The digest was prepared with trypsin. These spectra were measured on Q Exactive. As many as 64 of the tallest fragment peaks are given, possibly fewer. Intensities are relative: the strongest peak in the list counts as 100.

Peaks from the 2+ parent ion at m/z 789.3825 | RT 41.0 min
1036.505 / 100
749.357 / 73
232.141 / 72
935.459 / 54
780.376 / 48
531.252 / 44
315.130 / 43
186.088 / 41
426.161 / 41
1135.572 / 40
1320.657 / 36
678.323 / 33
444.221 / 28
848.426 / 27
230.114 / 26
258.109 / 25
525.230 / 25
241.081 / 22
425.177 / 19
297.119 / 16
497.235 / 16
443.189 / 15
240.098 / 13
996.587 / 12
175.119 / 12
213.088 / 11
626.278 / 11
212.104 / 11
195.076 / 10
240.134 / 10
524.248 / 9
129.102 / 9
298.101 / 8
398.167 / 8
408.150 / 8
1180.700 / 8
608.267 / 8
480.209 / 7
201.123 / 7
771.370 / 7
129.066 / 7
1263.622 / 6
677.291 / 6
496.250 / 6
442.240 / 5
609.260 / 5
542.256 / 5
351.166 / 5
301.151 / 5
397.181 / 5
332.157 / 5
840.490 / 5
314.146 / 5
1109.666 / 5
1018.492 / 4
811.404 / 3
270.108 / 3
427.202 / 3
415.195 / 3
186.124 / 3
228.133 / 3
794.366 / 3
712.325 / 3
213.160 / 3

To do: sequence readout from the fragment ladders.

The precursor sits at m/z 789.3825 with charge 2+, so the neutral mass is 1576.750 Da.

For the y series, read from the C-terminus and start from water plus a proton (19.018):
y1 175.119: +156.101 = R
y2 232.141: +57.022 = G
y4 444.221: +212.080 = a gap that may be D + P (this step gives no order)
y5 531.252: +87.031 = S
y6 678.323: +147.071 = F
y7 749.357: +71.034 = A
y8 848.426: +99.069 = V
y9 935.459: +87.033 = S
y10 1036.505: +101.046 = T
y11 1135.572: +99.067 = V
y12 1263.622: +128.050 = Q
y13 1320.657: +57.035 = G
From the final y ion to the whole peptide (MH+): 257.10 = a gap that may be A + W, or C(+57.02) + P, or E + Q (this step gives no order)

b-ion ladder, read starting at the N-terminus, from a single proton (1.007):
b2 258.109: +257.102 = a gap that may be A + W, or C(+57.02) + P, or E + Q (this step gives no order)
b3 315.130: +57.021 = G
b4 443.189: +128.059 = Q
b5 542.256: +99.067 = V

That gives {257.102}GQVTSVAFS{212.080}GR; these steps do not settle the rest.

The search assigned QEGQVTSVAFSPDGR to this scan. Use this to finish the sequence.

257.102: QE, 257.101 by calculation
212.080: PD, 212.080 by calculation
Calculated mass 1576.748 Da; observed 1576.750 Da.

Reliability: 99%
Assignments:
- y1, 175.12
- internal-GQ, 186.09
- internal-VT, 201.12
- internal-PD, 213.09
- internal-QV, 228.13
- a2, 230.11
- y2, 232.14
- b2-18, 240.10
- b2-17, 241.08
- b2, 258.11
- internal-PDG, 270.11
- b3-18, 297.12
- b3-17, 298.10
- b3, 315.13
- a4, 415.20
- b4-18, 425.18
- b4-17, 426.16
- b4, 443.19
- y4, 444.22
- b5-18, 524.25
- b5-17, 525.23
- y5, 531.25
- b5, 542.26
- b6-17, 626.28
- y6, 678.32
- b7-18, 712.33
- y7, 749.36
- p-18(2+), 780.38
- y8, 848.43
- y9, 935.46
- y10-18, 1018.49
- y10, 1036.51
- y11, 1135.57
- y12, 1263.62
- y13, 1320.66